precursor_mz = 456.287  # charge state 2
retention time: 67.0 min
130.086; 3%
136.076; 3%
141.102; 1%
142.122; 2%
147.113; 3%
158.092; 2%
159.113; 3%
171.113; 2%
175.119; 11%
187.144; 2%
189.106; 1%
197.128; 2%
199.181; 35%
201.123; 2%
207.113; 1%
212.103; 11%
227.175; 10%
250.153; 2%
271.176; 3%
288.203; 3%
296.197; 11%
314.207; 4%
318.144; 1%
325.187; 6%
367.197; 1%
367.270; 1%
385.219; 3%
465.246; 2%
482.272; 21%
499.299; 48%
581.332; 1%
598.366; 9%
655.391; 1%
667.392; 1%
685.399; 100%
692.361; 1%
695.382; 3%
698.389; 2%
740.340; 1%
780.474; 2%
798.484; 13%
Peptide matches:
1. LLSVPNIR	secure, 99%
Formula: C41H74N12O11; Explained intensity: 89%; Backbone bonds with an ion: 6 of 7; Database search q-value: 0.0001; Protein match: cysteine desulfurase (KK1_037605, A0A151REY6); Neutral mass: 910.559 Da; Residues the ladder does not order: P5-N6
Ions assigned: y6 at 685.40 | y4 at 499.30 | a2 at 199.18 | y4-NH3 at 482.27 | y7 at 798.48 | b3-H2O at 296.20 | y1 at 175.12 | int(PN) at 212.10 | b2 at 227.18 | y5 at 598.37 | int(PNI) at 325.19 | b3 at 314.21 | y3-NH3 at 385.22 | y2-NH3 at 271.18 | y2 at 288.20 | int(LS) at 201.12 | y4^2+ at 250.15 | y1-NH3 at 158.09 | y7-H2O at 780.47 | int(VP) at 197.13 | y6-H2O at 667.39

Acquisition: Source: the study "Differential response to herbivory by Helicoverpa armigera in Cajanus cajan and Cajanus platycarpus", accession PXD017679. The material is from Cajanus cajan. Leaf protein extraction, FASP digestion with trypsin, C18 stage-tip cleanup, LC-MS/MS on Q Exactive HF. Sample conditions: material: leaf. enzyme=trypsin. The instrument in this experiment was Q Exactive HF.